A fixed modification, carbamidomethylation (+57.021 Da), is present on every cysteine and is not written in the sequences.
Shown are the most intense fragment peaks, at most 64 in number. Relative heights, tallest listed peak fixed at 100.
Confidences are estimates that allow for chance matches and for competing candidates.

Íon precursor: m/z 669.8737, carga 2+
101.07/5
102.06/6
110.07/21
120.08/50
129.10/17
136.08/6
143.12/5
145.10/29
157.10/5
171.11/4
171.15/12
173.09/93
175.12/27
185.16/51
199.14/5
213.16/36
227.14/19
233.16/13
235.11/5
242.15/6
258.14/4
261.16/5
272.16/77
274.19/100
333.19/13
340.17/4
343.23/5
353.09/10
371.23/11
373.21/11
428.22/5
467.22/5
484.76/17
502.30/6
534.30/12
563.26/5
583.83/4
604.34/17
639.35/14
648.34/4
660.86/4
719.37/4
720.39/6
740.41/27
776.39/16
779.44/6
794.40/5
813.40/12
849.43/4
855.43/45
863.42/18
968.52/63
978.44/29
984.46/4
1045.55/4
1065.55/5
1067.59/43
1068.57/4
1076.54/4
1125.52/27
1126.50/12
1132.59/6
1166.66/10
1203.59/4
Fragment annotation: y1 +R = 175.12 | y2 +V = 274.19 | y4 +LD = 502.30 | y5 +H = 639.35 | y6 +T = 740.41 | y7 +D = 855.43 | y7++ = 428.22 | y8 +L = 968.52 | y8++ = 484.76 | y9 +V = 1067.59 | y9++ = 534.30 | y10 +V = 1166.66 | y10++ = 583.83 | b2 +TA = 173.09 | b3 +V = 272.16 | b4 +V = 371.23 | b10 = 1065.55 | a2 = 145.10 | a4 = 343.23 | internal AV-CO = 143.12 | internal AV = 171.11 | internal VV-CO = 171.15 | internal VV = 199.14 | internal LDTH = 467.22 | imm(H) = 110.07
Assignment: TAVVLDTHLDVR
Match confidence: 99%
Other contenders: none
Precursor mass error: +1.9 ppm | Matched intensity: 58% | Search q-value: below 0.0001 | Source protein: Uncharacterized protein (MXAN_1916, Q1DB13) | Location: 242-253 | Precursor neutral mass: 1337.733 Da
Looks chimeric with: VLFDSGDASISAR (2+, m/z 669.34): b2 = 213.16 | y3 = 333.19 | y6 = 604.34 | y7 = 719.37 | y8 = 776.39 | y9 = 863.42 | y11 = 1125.52

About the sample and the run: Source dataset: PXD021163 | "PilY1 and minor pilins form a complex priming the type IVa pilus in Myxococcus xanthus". Source organism: Myxococcus xanthus DK 1622. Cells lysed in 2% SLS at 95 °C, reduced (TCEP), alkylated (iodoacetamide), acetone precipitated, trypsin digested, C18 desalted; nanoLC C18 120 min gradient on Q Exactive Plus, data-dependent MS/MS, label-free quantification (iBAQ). Experimental condition: strain: DK1622 derivative. Digestion protease: trypsin.